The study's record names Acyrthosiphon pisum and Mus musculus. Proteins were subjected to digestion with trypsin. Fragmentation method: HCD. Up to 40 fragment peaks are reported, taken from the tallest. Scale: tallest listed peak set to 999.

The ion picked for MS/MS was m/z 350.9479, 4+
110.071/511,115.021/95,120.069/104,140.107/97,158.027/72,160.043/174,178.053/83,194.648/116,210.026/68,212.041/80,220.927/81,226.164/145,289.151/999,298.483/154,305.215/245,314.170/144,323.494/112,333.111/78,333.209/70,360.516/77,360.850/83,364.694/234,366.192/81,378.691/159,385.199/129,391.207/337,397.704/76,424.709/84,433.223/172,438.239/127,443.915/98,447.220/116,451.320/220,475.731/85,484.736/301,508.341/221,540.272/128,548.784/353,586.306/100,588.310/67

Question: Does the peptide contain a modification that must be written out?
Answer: Yes, list a TMTpro tag on K10.

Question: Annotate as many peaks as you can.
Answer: 451.320 -> y1 +K(tmtpro), 226.164 -> y1^2+, 508.341 -> y2 +G, 443.915 -> y9^3+, 314.170 -> b6^2+, 378.691 -> b7^2+ +E, 447.220 -> b8^2+ +H, 298.483 -> b8^3+, 475.731 -> b9^2+ +G, 110.071 -> Imm-H, 305.215 -> tag ion

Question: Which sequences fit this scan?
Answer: AGRGEREHGK(tmtpro)
Probability correct: 98%

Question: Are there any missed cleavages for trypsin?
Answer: Missed after R3 and R6; count 2.

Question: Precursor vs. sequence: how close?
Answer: Using the theoretical m/z of 350.9474, one obtains an error of +1.4 ppm.